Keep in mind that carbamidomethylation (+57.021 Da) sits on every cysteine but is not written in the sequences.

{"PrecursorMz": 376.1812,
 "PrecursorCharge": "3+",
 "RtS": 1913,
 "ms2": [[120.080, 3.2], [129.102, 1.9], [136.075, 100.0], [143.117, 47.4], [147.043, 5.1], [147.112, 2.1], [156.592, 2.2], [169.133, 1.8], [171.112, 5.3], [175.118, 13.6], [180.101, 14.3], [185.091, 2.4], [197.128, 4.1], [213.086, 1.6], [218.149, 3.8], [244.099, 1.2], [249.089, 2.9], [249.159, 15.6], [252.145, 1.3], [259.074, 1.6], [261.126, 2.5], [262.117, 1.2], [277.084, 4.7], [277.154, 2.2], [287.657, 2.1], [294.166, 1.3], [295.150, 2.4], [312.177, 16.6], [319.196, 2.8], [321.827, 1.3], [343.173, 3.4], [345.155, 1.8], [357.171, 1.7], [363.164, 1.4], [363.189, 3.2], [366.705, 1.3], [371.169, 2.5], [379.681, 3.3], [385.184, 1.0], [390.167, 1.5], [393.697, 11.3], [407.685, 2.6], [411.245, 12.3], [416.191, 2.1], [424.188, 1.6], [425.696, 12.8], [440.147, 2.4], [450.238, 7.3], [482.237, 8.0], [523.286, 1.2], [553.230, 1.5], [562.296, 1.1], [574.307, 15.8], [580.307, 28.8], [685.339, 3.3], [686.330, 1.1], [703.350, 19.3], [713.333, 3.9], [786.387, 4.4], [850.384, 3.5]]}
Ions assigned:
mz,ion
175.12,y1 +R
312.18,y2 +H
156.59,y2^2
411.25,y3 +V
574.31,y4 +Y
287.66,y4^2
703.35,y5 +E
850.38,y6 +M(+15.99)
425.70,y6^2
482.24,y7^2 +L
321.83,y7^3
277.15,b2 +YL
424.19,b3 +M(+15.99)
553.23,b4 +E
294.17,y2-H2O
295.15,y2-NH3
685.34,y5-H2O
343.17,y5-H2O^2
786.39,y6-CH4SO
393.70,y6-CH4SO^2
450.24,y7-CH4SO^2
249.16,a2
249.09,M(+15.99)E-CO internal
259.07,M(+15.99)E-H2O internal
261.13,LM(+15.99) internal
277.08,M(+15.99)E internal
390.17,LM(+15.99)E internal
440.15,M(+15.99)EY internal
136.08,Y immonium
Peptide call: YLM(+15.99)EYVHR, firm
Monoisotopic mass: 1125.5277 Da | Precursor error: -5.3 ppm | Bond coverage: 7 of 7 | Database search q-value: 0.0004 | From protein: Putative cytochrome oxidase assembly protein (ctaA2, A0A060HI99) | Organism: Nitrososphaera viennensis | Observed mass: 1125.522 Da | Order taken from the database: none

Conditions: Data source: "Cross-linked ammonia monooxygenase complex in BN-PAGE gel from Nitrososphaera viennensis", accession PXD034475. The biological source of the sample is Nitrososphaera viennensis EN76. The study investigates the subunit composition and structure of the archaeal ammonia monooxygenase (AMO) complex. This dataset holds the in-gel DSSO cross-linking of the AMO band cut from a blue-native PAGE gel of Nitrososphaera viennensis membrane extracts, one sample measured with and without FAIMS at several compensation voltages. Membranes from ultracentrifugation, DDM extraction, BN-PAGE; AMO band cut and cross-linked in-gel with DSSO, trypsin digestion; nano-LC (UltiMate 3000 RSLC) on Q Exactive HF-X, with or without FAIMS at CV -40/-55/-70 V. Experimental condition: strain: EN76; material: membrane protein complex (ammonia monooxygenase band); treatment: DSSO cross-linking; medium: freshwater medium with ammonium chloride and pyruvate, continuous culture; extract: DDM membrane extract, BN-PAGE band 7. Proteins were proteolysed with trypsin. Peptide fragmentation: HCD.